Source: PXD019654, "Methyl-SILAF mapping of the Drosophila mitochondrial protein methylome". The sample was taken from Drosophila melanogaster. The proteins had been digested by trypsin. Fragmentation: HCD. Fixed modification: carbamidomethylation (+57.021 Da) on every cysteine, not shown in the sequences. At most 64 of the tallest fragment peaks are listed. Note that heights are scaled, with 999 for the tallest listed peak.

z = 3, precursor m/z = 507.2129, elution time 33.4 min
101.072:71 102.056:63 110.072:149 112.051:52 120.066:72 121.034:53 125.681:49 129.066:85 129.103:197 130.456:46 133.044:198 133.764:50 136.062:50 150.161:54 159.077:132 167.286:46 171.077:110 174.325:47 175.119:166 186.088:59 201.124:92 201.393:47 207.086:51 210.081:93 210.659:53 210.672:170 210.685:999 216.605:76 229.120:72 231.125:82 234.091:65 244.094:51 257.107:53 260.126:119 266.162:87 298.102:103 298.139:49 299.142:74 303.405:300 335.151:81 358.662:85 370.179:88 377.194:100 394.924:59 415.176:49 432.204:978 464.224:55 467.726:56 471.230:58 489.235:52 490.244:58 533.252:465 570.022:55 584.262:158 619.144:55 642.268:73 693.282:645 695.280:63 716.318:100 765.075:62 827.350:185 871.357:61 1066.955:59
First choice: KHESCGQCTPCR
Estimated probability: 99%
Calculated mass: 1518.6126 Da
Error: +2.8 ppm
Explained intensity: 43%
Bond coverage: 7 of 11
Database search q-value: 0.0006
Measured neutral mass: 1518.617 Da
Cleavage: one end was not made by the enzyme
Annotated peaks:
101.072 71 immonium Q
102.056 63 immonium E
110.072 149 immonium H
112.051 52 n/a
120.066 72 n/a
121.034 53 n/a
125.681 49 n/a
129.066 85 n/a
129.103 197 n/a
130.456 46 n/a
133.044 198 immonium C(cam)
133.764 50 n/a
136.062 50 n/a
150.161 54 n/a
159.077 132 n/a
167.286 46 n/a
171.077 110 n/a
174.325 47 n/a
175.119 166 y1
186.088 59 n/a
201.124 92 n/a
201.393 47 n/a
207.086 51 n/a
210.081 93 n/a
210.659 53 n/a
210.672 170 n/a
210.685 999 n/a
216.605 76 y3++
229.120 72 n/a
231.125 82 n/a
234.091 65 n/a
244.094 51 n/a
257.107 53 n/a
260.126 119 n/a
266.162 87 b2
298.102 103 n/a
298.139 49 n/a
299.142 74 n/a
303.405 300 n/a
335.151 81 y2
358.662 85 n/a
370.179 88 n/a
377.194 100 b3-H2O
394.924 59 n/a
415.176 49 y3-NH3
432.204 978 y3
464.224 55 b4-H2O
467.726 56 n/a
471.230 58 n/a
489.235 52 n/a
490.244 58 n/a
533.252 465 y4
570.022 55 n/a
584.262 158 n/a
619.144 55 n/a
642.268 73 b5
693.282 645 y5
695.280 63 n/a
716.318 100 n/a
765.075 62 n/a
827.350 185 b7
871.357 61 n/a
1066.955 59 n/a